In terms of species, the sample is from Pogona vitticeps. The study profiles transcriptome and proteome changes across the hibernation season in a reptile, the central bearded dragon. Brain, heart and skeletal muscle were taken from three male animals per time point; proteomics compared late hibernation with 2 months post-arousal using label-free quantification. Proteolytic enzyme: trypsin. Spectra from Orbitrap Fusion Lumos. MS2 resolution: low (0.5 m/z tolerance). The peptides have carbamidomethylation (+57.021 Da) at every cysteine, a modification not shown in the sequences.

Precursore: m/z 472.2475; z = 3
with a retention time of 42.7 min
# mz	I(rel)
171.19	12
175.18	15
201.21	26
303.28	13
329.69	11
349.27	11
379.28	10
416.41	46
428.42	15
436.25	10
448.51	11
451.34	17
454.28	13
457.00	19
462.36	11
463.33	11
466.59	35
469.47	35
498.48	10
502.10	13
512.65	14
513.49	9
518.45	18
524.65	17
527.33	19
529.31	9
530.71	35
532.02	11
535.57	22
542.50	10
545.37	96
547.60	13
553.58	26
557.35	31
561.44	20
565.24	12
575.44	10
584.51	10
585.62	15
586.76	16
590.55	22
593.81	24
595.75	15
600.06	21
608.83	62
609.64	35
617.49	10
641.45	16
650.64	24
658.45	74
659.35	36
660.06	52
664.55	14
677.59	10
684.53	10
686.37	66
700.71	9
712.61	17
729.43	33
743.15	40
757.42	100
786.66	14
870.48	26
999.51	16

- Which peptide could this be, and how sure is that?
  * ARAEEEALELQR - 99%

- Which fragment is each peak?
  y1 = 175.18, y2 = 303.28, y3 = 416.41, y4 = 545.37, y5 = 658.45, y6 = 729.43, b4 = 428.42, b5 = 557.35, b6 = 686.37, b7 = 757.42, b7^2 = 379.28, b8 = 870.48, b9 = 999.51, y4-H2O = 527.33, y5-NH3 = 641.45, a5 = 529.31, parent-H2O^3 = 466.59, y5 iso1 = 659.35

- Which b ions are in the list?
  b4, b5, b6, b7, b8 and b9.

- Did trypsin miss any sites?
  The chain stayed uncut after R2, which makes 1.

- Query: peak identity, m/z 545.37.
  m/z 545.37, ion y4, the last 4 residues (ELQR), charge 1+.

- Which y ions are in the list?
  y1, y2, y3, y4, y5 and y6.